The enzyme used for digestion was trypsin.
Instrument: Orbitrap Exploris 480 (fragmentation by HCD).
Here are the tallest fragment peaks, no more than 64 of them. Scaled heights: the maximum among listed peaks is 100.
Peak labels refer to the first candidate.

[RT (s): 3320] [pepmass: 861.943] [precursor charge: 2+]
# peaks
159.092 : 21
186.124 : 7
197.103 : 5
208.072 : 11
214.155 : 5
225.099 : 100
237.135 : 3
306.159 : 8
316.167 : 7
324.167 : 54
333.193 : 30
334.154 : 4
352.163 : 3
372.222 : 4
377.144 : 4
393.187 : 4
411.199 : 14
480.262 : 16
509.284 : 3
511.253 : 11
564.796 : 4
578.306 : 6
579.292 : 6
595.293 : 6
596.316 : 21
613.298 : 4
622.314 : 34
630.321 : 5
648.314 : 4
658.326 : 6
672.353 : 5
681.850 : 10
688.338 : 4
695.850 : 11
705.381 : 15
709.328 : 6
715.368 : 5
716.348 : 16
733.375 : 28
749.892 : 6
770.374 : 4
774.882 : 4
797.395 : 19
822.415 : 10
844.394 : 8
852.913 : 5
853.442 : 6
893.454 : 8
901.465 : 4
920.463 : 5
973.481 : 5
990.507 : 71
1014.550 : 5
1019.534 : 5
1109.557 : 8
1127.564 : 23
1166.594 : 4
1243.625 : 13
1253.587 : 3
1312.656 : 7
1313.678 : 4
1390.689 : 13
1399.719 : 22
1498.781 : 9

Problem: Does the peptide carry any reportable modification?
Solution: The answer is yes: carbamidomethylation on K5.

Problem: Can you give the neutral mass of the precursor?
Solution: Neutral mass: 1721.871 Da; formula: (m/z − 1.00728) × 2.

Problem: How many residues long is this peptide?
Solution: Peptide length = 14 residues.

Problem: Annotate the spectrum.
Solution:
mz,ion
225.099,b_2
990.507,y_8
324.167,b_3
622.314,b_11^2+
333.193,y_2
733.375,b_6
1127.564,y_9
1399.719,y_11
159.092,immonium W
596.316,b_5
716.348,b_6-NH3
480.262,y_3
705.381,a_6
411.199,b_4
1243.625,b_11
1390.689,b_12
695.850,b_12^2+
511.253,int PALND
822.415,y_6
1498.781,y_12
893.454,y_7
306.159,b_3-H2O
1109.557,y_9-H2O
316.167,y_2-NH3
579.292,b_5-NH3
749.892,y_12^2+
709.328,y_5
595.293,y_4
578.306,b_5-H2O
973.481,y_8-NH3
715.368,b_6-H2O
1014.550,b_9
197.103,a_2
334.154,int FW
564.796,b_10^2+
901.465,b_8
372.222,int VSK[+57.0215]
393.187,b_4-H2O
377.144,int NDF
509.284,int HVSK[+57.0215]
237.135,int HV

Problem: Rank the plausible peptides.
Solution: SHVSK[+57.0215]HPALNDFWK, 90%

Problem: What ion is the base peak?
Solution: The peak at m/z 225.099 is the ion b_2, which here means the first 2 residues (SH), charge 1+.

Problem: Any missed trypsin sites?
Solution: Count: 0.